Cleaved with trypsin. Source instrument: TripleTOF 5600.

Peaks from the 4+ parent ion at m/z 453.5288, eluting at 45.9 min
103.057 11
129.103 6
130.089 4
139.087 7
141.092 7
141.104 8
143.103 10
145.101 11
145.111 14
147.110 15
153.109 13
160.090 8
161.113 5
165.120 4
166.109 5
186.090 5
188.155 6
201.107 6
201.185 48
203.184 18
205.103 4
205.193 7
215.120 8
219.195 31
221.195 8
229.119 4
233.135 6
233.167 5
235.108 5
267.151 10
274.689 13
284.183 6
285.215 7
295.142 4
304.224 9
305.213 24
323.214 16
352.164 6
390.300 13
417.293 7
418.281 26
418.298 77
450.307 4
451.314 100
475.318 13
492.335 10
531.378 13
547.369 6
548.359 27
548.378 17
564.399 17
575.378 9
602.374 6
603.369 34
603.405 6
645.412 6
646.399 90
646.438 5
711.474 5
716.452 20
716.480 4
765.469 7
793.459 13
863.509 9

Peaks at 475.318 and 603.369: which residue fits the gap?
The two peaks differ by 128.051; this matches glutamine (Q), residue mass 128.059.

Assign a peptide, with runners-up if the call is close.
* [+304.2054]-IGQLFFGVPPK[+304.2054] (99%)

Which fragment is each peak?
  451.314 y1
  548.378 y2
  274.689 y2++
  645.412 y3
  323.214 y3++
  418.298 b1
  475.318 b2
  603.369 b3
  716.452 b4
  390.300 a1
  575.378 a3
  352.164 internal FFG
  305.213 whole tag